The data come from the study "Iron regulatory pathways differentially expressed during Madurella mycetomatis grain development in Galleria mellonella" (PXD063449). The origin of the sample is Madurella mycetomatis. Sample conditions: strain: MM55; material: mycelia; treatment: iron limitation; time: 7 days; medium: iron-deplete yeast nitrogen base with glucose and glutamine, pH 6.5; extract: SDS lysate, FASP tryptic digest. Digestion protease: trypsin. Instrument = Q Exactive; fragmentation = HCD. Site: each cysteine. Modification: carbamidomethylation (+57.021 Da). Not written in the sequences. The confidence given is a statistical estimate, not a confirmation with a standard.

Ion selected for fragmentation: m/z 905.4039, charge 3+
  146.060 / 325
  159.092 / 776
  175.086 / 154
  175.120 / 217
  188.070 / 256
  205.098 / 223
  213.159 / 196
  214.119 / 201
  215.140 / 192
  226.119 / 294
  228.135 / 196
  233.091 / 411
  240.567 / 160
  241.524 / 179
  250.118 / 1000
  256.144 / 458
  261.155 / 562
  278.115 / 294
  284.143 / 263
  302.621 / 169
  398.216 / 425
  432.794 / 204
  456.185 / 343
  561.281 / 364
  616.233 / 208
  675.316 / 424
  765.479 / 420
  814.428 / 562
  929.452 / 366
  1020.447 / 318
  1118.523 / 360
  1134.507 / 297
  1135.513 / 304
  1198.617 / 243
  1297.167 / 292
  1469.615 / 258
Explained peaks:
m/z 261.155: y2 +NK
m/z 398.216: y3 +H
m/z 561.281: y4 +Y
m/z 675.316: y5 +N
m/z 1020.447: y8 +DMV
m/z 278.115: b2 +NY
m/z 1134.507: b10
m/z 250.118: a2
m/z 159.092: imm W
m/z 1135.513: b10 M+1
Ranked matches:
#1 NYPWGDGDKTLFWNDMVNYHNK: 0.90
Modified residues: none
Calculated monoisotopic mass: 2713.2020 Da
Precursor mass error: -4.5 ppm
Intensity explained: 40%
Protein: Cytochrome c oxidase subunit 13, mitochondrial (MMYC01_200829, A0A175WGA4)
Protein positions: 102-123
Taxon: Madurella mycetomatis